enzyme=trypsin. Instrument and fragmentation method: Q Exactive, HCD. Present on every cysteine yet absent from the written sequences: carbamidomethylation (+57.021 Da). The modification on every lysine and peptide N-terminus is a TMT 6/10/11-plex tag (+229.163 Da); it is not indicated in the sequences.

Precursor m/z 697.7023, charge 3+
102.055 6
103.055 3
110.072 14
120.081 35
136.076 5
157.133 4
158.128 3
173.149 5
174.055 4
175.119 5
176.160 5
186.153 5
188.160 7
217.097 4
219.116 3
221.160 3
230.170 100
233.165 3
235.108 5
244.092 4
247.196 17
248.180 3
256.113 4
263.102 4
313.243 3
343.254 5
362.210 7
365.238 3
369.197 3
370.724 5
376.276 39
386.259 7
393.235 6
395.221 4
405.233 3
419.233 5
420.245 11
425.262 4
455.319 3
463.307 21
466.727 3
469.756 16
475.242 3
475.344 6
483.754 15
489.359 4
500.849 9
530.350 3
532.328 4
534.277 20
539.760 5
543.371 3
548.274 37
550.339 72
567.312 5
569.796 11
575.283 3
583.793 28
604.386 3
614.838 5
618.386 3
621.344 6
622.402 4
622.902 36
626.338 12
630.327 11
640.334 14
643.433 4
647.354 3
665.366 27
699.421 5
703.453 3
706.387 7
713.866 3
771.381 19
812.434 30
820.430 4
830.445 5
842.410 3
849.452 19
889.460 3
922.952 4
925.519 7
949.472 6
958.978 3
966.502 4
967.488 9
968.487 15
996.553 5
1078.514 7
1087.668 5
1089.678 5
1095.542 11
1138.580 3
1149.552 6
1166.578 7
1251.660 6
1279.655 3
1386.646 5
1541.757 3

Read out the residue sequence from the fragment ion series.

Precursor (3+) at m/z 697.7023: neutral mass 2090.085 Da.

Stepping through the y ions from the C-terminus, beginning from water plus a proton (19.018):
y1 376.276: +357.258 = K(+229.16)
y2 463.307: +87.031 = S
y3 550.339: +87.032 = S
y4 665.366: +115.027 = D
y5 812.434: +147.068 = F
y6 925.519: +113.085 = L/I
y7 996.553: +71.034 = A
Delta (MH+ - last y): 1094.54 = a stretch of undetermined residues

b series, N-terminal end first, starting from the mass of a proton (1.007):
b1 420.245: +419.238 = W(+3.99) with the terminal +229.16
b2 567.312: +147.067 = F
b 966.502: +399.190 = a stretch of undetermined residues
b 1095.542: +129.040 = E
b 1166.578: +71.036 = A
b 1279.655: +113.077 = L/I
b 1541.757: +262.102 = a gap that could be D + F
What remains between the final b ion and the whole peptide (MH+, less water)? 531.32 = a stretch of undetermined residues

The steps fix W(+3.99)F(399.190 Da)EALFDSSK, where a mass stands for residues that they leave open. Any L could be I.

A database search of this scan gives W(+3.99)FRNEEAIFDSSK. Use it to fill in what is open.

Gap 399.190 -> RNE (399.187)
The whole peptide comes to 2090.084 Da, against 2090.085 measured.

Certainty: 90%
Peak labels: [(102.055, "imm. E"), (120.081, "imm. F"), (230.170, "whole tag"), (235.108, "internal FD-CO"), (244.092, "internal NE"), (263.102, "internal FD"), (362.210, "b3++"), (376.276, "y1"), (419.233, "b4++"), (420.245, "b1"), (463.307, "y2"), (475.242, "b5-NH3++"), (483.754, "b5++"), (532.328, "y3-H2O"), (539.760, "b6-NH3++"), (548.274, "b6++"), (550.339, "y3"), (567.312, "b2"), (575.283, "b7-NH3++"), (583.793, "b7++"), (640.334, "b8++"), (647.354, "y4-H2O"), (665.366, "y4"), (706.387, "b3-NH3"), (713.866, "b9++"), (771.381, "b10++"), (812.434, "y5"), (820.430, "b4-NH3"), (925.519, "y6"), (949.472, "b5-NH3"), (966.502, "b5"), (996.553, "y7"), (1078.514, "b6-NH3"), (1095.542, "b6"), (1138.580, "a7"), (1149.552, "b7-NH3"), (1166.578, "b7"), (1251.660, "a8"), (1279.655, "b8"), (1541.757, "b10")]